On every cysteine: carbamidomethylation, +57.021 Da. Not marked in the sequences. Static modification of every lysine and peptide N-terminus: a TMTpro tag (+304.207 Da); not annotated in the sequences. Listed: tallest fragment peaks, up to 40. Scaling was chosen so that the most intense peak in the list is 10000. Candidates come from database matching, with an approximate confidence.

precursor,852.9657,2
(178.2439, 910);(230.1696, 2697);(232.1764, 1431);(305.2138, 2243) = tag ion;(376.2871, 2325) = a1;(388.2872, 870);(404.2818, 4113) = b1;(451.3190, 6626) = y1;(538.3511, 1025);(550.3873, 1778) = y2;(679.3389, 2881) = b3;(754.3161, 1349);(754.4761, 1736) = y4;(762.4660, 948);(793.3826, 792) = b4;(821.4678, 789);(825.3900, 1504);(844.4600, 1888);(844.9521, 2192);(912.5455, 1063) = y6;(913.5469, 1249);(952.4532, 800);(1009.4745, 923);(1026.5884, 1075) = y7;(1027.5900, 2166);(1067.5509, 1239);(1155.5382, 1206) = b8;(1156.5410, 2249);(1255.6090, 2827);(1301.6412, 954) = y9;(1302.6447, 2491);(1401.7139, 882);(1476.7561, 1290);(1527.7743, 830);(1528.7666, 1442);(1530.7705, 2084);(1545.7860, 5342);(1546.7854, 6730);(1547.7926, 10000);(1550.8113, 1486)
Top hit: VCDNGTGFVK [99%]
Calculated mass: 1703.9162 Da | Precursor error: +0.4 ppm | Intensity explained: 31% | Protein: Actin-related protein 2 (ACTR2, P61160) | Residues: 10-19 | Organism: Homo sapiens | Observed mass: 1703.917 Da

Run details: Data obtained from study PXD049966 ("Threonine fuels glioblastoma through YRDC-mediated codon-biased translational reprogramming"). The sample derives from Homo sapiens. Sample details: strain: GSC456; material: glioblastoma stem cells; health: glioblastoma; fraction: 04. Digest: trypsin. The measurements used Orbitrap Fusion Lumos as the mass spectrometer and HCD for fragmentation.